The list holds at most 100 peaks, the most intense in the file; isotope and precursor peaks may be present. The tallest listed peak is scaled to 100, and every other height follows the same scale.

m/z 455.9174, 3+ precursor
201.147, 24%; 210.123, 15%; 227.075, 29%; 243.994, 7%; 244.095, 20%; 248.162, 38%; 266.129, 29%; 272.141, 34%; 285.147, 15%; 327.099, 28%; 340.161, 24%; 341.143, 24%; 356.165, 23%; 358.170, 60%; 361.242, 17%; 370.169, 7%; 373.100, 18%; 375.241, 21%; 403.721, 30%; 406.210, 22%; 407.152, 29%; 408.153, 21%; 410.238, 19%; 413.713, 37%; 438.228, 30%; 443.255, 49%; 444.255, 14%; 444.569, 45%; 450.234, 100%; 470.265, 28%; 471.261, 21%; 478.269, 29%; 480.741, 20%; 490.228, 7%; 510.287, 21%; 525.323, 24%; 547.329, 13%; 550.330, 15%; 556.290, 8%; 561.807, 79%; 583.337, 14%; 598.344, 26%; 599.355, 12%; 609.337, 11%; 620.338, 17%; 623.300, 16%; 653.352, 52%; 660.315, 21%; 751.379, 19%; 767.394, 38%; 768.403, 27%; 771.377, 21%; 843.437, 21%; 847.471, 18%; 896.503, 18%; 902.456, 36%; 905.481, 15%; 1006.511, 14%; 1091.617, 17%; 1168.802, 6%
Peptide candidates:
  DKNLKNEYLTK | very high
Modified residues: none | Chemical formula: C60H100N16O20 | Calculated mass: 1364.7300 Da | Precursor error: +0.3 ppm | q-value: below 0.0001 | Order not fixed by the main ion series: D1-K2, E7-Y8, T10-K11
Fragment assignments: 248.16 [y2], 340.16 [b3-H2O], 341.14 [b3-NH3], 358.17 [b3], 361.24 [y3], 450.23 [precursor-NH3+++], 471.26 [b4], 561.81 [y9++], 599.36 [b5], 653.35 [y5], 767.39 [y6], 768.40 [y6 13C]

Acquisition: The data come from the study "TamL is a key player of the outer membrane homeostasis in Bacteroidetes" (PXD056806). The sample was taken from Flavobacterium johnsoniae. Sample details: medium: CYE medium. Cleavage enzyme: trypsin. For these measurements the instrument was timsTOF Pro.